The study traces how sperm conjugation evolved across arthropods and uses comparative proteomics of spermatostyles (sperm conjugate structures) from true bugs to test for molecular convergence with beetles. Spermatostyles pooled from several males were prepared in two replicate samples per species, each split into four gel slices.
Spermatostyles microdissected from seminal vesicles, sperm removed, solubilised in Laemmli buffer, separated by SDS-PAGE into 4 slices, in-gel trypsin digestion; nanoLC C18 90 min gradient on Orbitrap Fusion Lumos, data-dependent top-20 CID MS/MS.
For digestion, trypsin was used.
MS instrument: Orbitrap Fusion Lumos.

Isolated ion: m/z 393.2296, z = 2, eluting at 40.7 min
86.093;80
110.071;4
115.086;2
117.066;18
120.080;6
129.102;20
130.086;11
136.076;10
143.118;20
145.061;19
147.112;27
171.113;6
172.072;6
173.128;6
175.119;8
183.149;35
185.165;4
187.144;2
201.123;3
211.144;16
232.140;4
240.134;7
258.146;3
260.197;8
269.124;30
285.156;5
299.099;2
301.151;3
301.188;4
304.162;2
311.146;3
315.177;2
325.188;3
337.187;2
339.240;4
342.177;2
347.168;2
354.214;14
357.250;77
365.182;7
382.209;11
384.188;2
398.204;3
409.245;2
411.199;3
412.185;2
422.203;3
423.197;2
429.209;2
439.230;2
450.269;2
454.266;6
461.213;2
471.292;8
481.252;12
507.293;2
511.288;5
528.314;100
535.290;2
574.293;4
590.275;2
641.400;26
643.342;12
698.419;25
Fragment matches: 528.314 is y5 | 357.250 is y3 | 183.149 is internal PI-CO | 269.124 is internal GNP | 147.112 is y1 | 641.400 is y6 | 698.419 is y7 | 143.118 is internal GI-CO | 129.102 is y1-H2O | 145.061 is b2 | 117.066 is a2 | 211.144 is internal PI | 382.209 is internal IGNP | 130.086 is y1-NH3 | 471.292 is y4 | 260.197 is y2 | 240.134 is b3-H2O | 454.266 is y4-NH3 | 171.113 is internal GI | 172.072 is internal GN | 285.156 is internal IGN | 511.288 is y5-NH3 | 339.240 is y3-H2O | 325.188 is internal NPI | 258.146 is b3 | 411.199 is b5-H2O | 429.209 is b5 | 412.185 is b5-NH3 | 342.177 is internal GIGN
Proposed sequence: SGIGNPIK
Match confidence: 0.99
Theoretical neutral mass: 784.4443 Da | Share of listed intensity explained: 69% | Bonds covered: 7 of 7 | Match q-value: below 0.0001 | Protein match: Sorbitol dehydrogenase (g.20184, A0A1B6FHW6) | Protein positions: 230-237 | Precursor neutral mass: 784.445 Da | Residues whose order the peaks leave open: none